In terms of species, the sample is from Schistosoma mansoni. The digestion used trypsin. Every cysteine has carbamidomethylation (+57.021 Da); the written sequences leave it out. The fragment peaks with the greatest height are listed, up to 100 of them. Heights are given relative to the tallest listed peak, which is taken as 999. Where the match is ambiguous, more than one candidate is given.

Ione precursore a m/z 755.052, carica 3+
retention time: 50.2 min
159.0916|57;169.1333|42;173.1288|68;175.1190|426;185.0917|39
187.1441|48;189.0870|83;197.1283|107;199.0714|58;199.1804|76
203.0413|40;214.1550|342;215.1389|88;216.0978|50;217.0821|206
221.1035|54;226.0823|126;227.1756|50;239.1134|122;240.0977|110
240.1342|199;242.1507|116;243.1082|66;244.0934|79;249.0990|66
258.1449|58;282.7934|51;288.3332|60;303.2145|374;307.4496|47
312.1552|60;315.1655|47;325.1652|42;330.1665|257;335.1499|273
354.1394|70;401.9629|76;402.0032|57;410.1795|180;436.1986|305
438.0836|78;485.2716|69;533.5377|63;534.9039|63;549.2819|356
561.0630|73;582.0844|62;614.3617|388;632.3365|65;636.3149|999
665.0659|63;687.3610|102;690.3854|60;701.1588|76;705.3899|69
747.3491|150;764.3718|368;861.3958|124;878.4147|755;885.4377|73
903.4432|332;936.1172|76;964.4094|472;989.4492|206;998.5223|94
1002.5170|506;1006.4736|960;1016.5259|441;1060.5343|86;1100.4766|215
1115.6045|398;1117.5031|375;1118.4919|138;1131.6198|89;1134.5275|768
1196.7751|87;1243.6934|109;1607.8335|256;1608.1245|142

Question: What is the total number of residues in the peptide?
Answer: Residue count: 19.

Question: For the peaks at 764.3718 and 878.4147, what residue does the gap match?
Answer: That is a gap of 114.0429, so it matches asparagine (N) (residue mass 114.0429).

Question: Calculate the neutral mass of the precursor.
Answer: With 1.00728 as the proton mass, (m/z − 1.00728) × 3 = 2262.134 Da.

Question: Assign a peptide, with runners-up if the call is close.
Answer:
1. EKNTTISELIQQNQSLTCR - 99%

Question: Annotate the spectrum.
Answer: [(175.1190, "y1"), (335.1499, "y2"), (436.1986, "y3"), (549.2819, "y4"), (636.3149, "y5"), (764.3718, "y6"), (878.4147, "y7"), (1006.4736, "y8"), (1134.5275, "y9"), (258.1449, "b2"), (687.3610, "b6"), (903.4432, "b8"), (1016.5259, "b9"), (747.3491, "y6-NH3"), (861.3958, "y7-NH3"), (989.4492, "y8-NH3"), (1117.5031, "y9-NH3"), (240.1342, "b2-H2O"), (885.4377, "b8-H2O"), (998.5223, "b9-H2O"), (187.1441, "TI-CO internal"), (189.0870, "SE-CO internal"), (197.1283, "TI-H2O internal"), (199.0714, "SE-H2O internal"), (199.1804, "LI-CO internal"), (214.1550, "IQ-CO internal"), (215.1389, "TI internal"), (216.0978, "NT internal"), (217.0821, "SE internal"), (227.1756, "LI internal"), (242.1507, "IQ internal"), (243.1082, "QN internal"), (312.1552, "ISE-H2O internal"), (330.1665, "ISE internal")]